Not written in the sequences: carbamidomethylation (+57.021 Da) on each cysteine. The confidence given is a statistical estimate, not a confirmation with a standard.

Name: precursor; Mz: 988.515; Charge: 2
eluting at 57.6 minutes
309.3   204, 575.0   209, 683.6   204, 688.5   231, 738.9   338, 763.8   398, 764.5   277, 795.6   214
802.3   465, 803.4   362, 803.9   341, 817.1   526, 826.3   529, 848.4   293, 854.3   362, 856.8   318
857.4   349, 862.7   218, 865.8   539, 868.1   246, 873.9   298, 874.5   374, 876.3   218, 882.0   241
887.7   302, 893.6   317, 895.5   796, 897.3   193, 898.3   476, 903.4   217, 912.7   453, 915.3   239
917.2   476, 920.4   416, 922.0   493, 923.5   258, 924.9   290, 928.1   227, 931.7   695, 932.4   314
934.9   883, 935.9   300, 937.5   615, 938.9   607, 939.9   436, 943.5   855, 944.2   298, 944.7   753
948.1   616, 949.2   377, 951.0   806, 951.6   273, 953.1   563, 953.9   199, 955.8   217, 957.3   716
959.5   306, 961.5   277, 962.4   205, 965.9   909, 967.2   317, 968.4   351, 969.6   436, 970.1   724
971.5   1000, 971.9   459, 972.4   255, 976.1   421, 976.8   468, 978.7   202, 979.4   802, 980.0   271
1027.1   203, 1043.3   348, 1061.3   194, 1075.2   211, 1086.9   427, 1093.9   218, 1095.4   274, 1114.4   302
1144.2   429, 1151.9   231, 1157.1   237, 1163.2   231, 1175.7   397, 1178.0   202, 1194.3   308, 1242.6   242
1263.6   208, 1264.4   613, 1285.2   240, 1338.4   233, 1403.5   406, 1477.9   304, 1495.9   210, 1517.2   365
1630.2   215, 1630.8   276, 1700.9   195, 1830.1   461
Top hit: VSALESESSDLRELLAEK, probable, 90%
Chemical formula: C83H142N22O33 | Calculated monoisotopic mass: 1975.0110 Da | Backbone bonds with an ion: 6 of 17
Peak labels: 738.9 is y13²⁺ | 895.5 is y16²⁺ | 938.9 is y17²⁺ | 971.5 is y8 | 979.4 is prec-H2O²⁺ | 1086.9 is y9 | 1700.9 is b16

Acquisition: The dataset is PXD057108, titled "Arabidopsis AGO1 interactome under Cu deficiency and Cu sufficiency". Sample source (organism): Arabidopsis thaliana. Seedlings grown 12 days on Cu-sufficient or Cu-deficient plates; TST-AGO1 complexes purified on Strep-Tactin XT; short SDS-PAGE, in-gel trypsin digestion, C18 desalting; nanoLC C18 60 min gradient, Orbitrap Fusion positive DDA Top50 with CID ion-trap MS/MS. Experimental condition: strain: Col-0; material: seedlings; time: 12 days growth; extract: Strep-Tactin affinity purification of TST-AGO1 complexes. Peptides were generated by digestion with trypsin. Acquired on Orbitrap Fusion with CID. Low-resolution MS/MS; allow 0.5 m/z on fragment masses.